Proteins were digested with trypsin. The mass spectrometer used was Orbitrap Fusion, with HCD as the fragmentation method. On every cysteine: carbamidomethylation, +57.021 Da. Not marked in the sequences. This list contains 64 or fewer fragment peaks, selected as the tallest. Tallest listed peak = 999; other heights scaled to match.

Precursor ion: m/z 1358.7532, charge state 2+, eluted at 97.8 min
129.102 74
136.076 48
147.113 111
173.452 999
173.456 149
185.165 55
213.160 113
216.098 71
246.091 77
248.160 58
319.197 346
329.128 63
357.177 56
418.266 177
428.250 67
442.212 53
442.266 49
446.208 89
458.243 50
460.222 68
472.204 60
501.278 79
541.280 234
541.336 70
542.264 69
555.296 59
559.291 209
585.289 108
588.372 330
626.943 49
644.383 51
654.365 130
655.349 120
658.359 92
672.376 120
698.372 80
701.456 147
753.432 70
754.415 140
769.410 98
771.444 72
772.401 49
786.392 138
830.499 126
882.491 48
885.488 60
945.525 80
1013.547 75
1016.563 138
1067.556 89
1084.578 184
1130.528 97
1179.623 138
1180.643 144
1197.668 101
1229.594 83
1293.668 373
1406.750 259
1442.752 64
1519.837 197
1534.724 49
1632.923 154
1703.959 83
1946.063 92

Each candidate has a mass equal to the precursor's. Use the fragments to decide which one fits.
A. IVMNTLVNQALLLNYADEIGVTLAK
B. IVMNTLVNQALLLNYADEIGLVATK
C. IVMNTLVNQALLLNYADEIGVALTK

The answer is B. A count of matched b and y ions gives 22 for A, 25 for B and 23 for C.

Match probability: 0.99
Identified fragments:
y1-H2O	129.102
Y immonium	136.076
y1	147.113
a2	185.165
b2	213.160
internal NT	216.098
internal MN	246.091
y2	248.160
y3	319.197
y4	418.266
internal NTLV	428.250
internal VMNT	446.208
b4	458.243
internal MNTL	460.222
b5-H2O	541.280
b5-NH3	542.264
b5	559.291
y6	588.372
a6	644.383
b6-H2O	654.365
b6-NH3	655.349
b6	672.376
y7	701.456
b7-H2O	753.432
b7-NH3	754.415
b7	771.444
y8	830.499
b8	885.488
y9	945.525
b9	1013.547
y10	1016.563
b10-NH3	1067.556
b10	1084.578
y11	1179.623
b11-NH3	1180.643
b11	1197.668
y12	1293.668
y13	1406.750
y14	1519.837
y15	1632.923
y16	1703.959
y18	1946.063